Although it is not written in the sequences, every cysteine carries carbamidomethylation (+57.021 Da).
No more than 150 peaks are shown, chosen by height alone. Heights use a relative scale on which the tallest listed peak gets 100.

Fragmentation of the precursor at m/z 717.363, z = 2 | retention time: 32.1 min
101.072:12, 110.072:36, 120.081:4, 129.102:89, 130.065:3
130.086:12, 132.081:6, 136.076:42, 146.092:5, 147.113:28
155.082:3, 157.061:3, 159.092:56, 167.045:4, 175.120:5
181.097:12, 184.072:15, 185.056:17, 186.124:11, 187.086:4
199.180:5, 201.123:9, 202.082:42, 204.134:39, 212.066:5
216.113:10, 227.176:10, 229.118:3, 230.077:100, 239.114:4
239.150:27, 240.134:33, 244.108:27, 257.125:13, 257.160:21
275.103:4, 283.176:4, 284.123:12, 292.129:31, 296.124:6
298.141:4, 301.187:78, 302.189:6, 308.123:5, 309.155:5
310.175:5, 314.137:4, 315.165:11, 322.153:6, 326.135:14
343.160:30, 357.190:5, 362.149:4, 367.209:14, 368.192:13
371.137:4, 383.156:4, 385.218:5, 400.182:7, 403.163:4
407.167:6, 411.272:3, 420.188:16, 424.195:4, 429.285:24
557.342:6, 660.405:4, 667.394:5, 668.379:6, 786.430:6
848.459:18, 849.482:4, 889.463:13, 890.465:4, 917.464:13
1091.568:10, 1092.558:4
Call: NDLGWYQQKPGK [0.99]
PTMs: none
Chemical formula: C65H96N18O19
Calculated mass: 1432.7099 Da
Matched intensity: 70%
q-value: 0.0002
Precursor neutral mass: 1432.711 Da
Interpreted peaks:
b2	230.077
y1-H2O	129.102
y3	301.187
W immonium	159.092
a2	202.082
Y immonium	136.076
y2	204.134
internal YQ	292.129
b3	343.160
y1	147.113
internal GW	244.108
y4	429.285
internal QK	257.160
y7	848.459
internal YQQ	420.188
b3-NH3	326.135
internal QQ	257.125
Q immonium	101.072
y1-NH3	130.086
y2-H2O	186.124
a3	315.165
y9	1091.568
internal GW-CO	216.113
internal DL-CO	201.123
b4	400.182
y6-NH3	668.379
y3 13C	302.189
y5	557.342
b2-H2O	212.066
internal LGW	357.190
internal QQK	385.218
y3-H2O	283.176
b4-NH3	383.156
y4-H2O	411.272
internal DL	229.118
internal PG	155.082

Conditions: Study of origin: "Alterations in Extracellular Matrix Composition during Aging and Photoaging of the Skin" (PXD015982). The biological source of the sample is Homo sapiens. Recorded for this sample: material: skin, hip; extract: cellular fraction (NaCl/CHAPS). Digestion: trypsin. Note that the instrument was LTQ Orbitrap Velos.